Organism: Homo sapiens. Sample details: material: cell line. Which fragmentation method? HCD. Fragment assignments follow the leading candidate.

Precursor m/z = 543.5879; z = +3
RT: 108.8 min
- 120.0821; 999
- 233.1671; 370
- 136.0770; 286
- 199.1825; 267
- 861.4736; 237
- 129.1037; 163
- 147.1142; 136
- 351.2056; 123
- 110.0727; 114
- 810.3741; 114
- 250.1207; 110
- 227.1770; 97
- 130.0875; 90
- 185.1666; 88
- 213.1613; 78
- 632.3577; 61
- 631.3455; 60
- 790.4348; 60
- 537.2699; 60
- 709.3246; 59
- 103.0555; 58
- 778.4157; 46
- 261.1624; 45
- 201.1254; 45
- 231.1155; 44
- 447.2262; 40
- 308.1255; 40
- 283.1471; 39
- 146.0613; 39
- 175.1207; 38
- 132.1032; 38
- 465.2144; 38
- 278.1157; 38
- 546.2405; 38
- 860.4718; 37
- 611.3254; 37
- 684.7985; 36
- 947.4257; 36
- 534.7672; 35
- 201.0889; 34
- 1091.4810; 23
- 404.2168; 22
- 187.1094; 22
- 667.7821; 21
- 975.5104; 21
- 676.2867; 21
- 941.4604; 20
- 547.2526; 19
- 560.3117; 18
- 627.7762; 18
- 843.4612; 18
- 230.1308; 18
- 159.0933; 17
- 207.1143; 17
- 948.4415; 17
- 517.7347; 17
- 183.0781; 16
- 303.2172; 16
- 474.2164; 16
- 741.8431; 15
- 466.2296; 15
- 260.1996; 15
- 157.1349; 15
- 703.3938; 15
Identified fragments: 110.0727 -> immonium H, 120.0821 -> immonium F, 129.1037 -> y1-H2O, 130.0875 -> y1-NH3, 136.0770 -> immonium Y, 147.1142 -> y1, 233.1671 -> a2, 250.1207 -> int NY-CO, 261.1624 -> b2, 278.1157 -> int NY, 308.1255 -> int YGS, 351.2056 -> y3, 465.2144 -> y9-H2O(2+), 466.2296 -> y4, 474.2164 -> y9(2+), 517.7347 -> y10(2+), 537.2699 -> y5, 546.2405 -> y11(2+), 627.7762 -> y12(2+), 676.2867 -> y13-NH3(2+), 684.7985 -> y13(2+), 709.3246 -> y7, 810.3741 -> y8, 947.4257 -> y9, 1091.4810 -> y11
Peptide matches: {"FLNYGSHTGDADGFK": "99%"}
PTMs: none | Calculated monoisotopic mass: 1627.7267 Da | Error: +9.3 ppm | Precursor neutral mass: 1627.742 Da | Order not fixed by the main ion series: F1-L2, G9-D10, G13-F14